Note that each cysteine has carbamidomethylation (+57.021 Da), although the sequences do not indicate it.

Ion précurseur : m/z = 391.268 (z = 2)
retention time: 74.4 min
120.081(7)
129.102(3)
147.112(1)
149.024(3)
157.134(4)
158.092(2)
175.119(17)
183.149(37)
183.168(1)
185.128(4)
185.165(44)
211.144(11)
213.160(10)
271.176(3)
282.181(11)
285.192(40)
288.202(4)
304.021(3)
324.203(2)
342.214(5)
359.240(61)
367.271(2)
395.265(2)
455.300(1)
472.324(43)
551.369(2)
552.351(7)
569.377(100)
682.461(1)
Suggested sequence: VLPIAIR
Posterior probability: 0.99
Elemental formula: C37H68N10O8
Explained intensity: 94%
Bonds covered: 6 of 6
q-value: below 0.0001
Observed mass: 780.521 Da
Order not shown by the fragments: none
Labelled peaks: 175.119 y_1; 288.202 y_2; 359.240 y_3; 472.324 y_4; 569.377 y_5; 285.192 y_5^2; 682.461 y_6; 213.160 b_2; 158.092 y_1-NH3; 271.176 y_2-NH3; 342.214 y_3-NH3; 455.300 y_4-NH3; 552.351 y_5-NH3; 185.165 a_2; 157.134 int(IA-CO); 183.149 int(LP-CO); 185.128 int(IA); 211.144 int(LP); 282.181 int(PIA); 395.265 int(LPIA)

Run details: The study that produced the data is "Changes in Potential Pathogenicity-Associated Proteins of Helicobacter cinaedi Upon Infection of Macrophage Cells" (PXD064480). Source species: Helicobacter cinaedi CCUG 18818 = ATCC BAA-847. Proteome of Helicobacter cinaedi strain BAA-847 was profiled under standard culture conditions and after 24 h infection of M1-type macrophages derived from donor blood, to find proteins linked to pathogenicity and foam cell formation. Bacterial cells lysed in SDS/urea, reduced with DTT, alkylated with iodoacetamide, trypsin digested, StageTip desalted; nanoLC on 50 cm C18 column, Q Exactive HF-X DDA top-15 HCD; Mascot and X! Tandem search. Peptides were produced with trypsin as the protease.